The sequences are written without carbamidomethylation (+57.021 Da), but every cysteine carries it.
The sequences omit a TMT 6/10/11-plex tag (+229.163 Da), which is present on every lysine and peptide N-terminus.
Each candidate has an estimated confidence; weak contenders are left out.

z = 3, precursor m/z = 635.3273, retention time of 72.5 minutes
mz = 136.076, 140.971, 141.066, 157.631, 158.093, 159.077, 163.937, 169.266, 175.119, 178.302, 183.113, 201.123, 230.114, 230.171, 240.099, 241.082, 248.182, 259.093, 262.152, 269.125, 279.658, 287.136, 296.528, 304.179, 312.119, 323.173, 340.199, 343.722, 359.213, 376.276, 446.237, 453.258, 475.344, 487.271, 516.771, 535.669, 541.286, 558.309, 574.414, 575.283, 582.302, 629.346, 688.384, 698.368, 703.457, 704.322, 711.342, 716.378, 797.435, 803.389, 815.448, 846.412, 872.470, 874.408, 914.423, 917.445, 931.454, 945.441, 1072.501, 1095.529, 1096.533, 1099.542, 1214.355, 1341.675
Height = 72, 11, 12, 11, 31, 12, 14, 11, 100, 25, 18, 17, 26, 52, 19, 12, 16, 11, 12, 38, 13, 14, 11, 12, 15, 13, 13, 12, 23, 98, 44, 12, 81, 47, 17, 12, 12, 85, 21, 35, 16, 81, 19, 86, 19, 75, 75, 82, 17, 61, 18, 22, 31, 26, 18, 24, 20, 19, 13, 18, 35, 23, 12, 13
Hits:
- EQAASVGTQVEEAAER, probability 99%
Formula: C75[13C]4H131N22[15N]O31; Calculated monoisotopic mass: 1902.9486 Da; Precursor error: +6.0 ppm; Intensity explained: 54%; Cleavages seen: 13 of 15; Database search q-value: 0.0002; Protein match: E3 ubiquitin-protein ligase TRIM56 (Trim56, Q80VI1); Measured neutral mass: 1902.960 Da
Ions assigned:
* 175.119 = y1
* 446.237 = y4
* 575.283 = y5
* 704.322 = y6
* 803.389 = y7
* 931.454 = y8
* 359.213 = b1
* 487.271 = b2
* 558.309 = b3
* 629.346 = b4
* 716.378 = b5
* 815.448 = b6
* 872.470 = b7
* 158.093 = y1-17
* 287.136 = y2-17
* 914.423 = y8-17
* 1072.501 = y10-17
* 541.286 = b3-17
* 698.368 = b5-18
* 797.435 = b6-18
* 688.384 = a5
* 141.066 = internal AS-18
* 159.077 = internal AS
* 230.114 = internal TQ
* 241.082 = internal EE-18
* 259.093 = internal EE
* 230.171 = intact tag

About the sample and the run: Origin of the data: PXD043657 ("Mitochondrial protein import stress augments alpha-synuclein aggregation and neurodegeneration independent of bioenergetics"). Sample species: Mus musculus. Recorded for this sample: material: spinal cord, Triton X-100 insoluble fraction; extract: 0.5% Triton X-100 insoluble fraction. Digestion enzyme: trypsin. Data were collected on Orbitrap Fusion Lumos.